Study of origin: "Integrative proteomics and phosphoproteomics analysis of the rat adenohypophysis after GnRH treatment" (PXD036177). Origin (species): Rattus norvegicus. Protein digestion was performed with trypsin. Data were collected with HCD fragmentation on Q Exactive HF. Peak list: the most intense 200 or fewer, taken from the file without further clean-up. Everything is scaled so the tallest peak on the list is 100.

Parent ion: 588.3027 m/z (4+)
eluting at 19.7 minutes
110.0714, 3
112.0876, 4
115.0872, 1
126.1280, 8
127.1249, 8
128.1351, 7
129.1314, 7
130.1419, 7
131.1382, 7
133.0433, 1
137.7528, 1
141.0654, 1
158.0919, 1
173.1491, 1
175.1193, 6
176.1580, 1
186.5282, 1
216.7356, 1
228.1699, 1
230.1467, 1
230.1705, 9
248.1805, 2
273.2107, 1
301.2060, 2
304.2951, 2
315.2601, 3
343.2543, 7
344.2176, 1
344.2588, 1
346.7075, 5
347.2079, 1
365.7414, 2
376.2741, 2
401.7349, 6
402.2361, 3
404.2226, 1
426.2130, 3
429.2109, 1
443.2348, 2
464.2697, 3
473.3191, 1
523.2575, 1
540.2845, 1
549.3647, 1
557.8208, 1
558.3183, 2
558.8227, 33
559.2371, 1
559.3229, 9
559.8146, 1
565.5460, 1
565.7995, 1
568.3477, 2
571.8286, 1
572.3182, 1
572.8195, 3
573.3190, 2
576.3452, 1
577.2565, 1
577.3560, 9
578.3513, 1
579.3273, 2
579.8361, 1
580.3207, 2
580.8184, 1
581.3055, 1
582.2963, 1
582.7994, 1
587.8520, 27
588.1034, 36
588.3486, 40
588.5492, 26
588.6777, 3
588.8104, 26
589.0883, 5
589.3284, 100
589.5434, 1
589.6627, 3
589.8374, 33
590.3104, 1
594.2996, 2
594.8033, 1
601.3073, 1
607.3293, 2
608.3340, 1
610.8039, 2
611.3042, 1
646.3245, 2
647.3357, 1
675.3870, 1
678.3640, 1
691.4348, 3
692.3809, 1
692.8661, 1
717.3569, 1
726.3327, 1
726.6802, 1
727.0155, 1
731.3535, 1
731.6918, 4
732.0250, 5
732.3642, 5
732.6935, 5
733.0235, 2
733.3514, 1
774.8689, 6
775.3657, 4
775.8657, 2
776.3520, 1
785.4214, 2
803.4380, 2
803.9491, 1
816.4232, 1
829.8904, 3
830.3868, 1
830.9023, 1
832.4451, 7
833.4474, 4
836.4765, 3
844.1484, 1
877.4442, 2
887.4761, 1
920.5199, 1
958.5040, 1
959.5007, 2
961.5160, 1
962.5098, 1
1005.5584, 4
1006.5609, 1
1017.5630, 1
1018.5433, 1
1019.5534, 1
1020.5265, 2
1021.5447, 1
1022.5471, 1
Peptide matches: {"[+229.1629]-TSIRDPC[+57.0215]AGPVC[+57.0215]DC[+57.0215]K[+229.1629]R": 0.99}
Mods: a TMT 6/10/11-plex tag on the N-terminus, carbamidomethylation on C7, carbamidomethylation on C12, carbamidomethylation on C14 and a TMT 6/10/11-plex tag on K15; Elemental formula: C90[13C]8H166N28[15N]2O30S3; Monoisotopic mass: 2349.1757 Da; Mass error: +2.5 ppm; Explained intensity: 18%; Bonds covered: 9 of 15; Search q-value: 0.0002; Species: Rattus norvegicus
Labelled peaks: 112.0876 (imm. R-17), 126.1280 (reporter ion), 127.1249 (reporter ion), 128.1351 (reporter ion), 129.1314 (reporter ion), 130.1419 (reporter ion), 131.1382 (reporter ion), 133.0433 (imm. C(cam)), 158.0919 (y1-17), 175.1193 (y1), 230.1705 (tag ion), 344.2176 (b4^2), 346.7075 (y3^2), 347.2079 (y3^2+i), 401.7349 (b5^2), 402.2361 (b5^2+i), 404.2226 (y4^2), 565.7995 (b8^2), 582.2963 (y7^2), 582.7994 (y7^2+i), 594.2996 (b9^2), 594.8033 (b9^2+i), 610.8039 (y8^2), 611.3042 (y8^2+i), 646.3245 (y9^2), 675.3870 (y3-17), 726.3327 (y10^2), 774.8689 (y11^2), 775.3657 (y11^2+i), 775.8657 (y11^2+2i), 785.4214 (b5-17), 829.8904 (b13^2), 830.3868 (b13^2+i)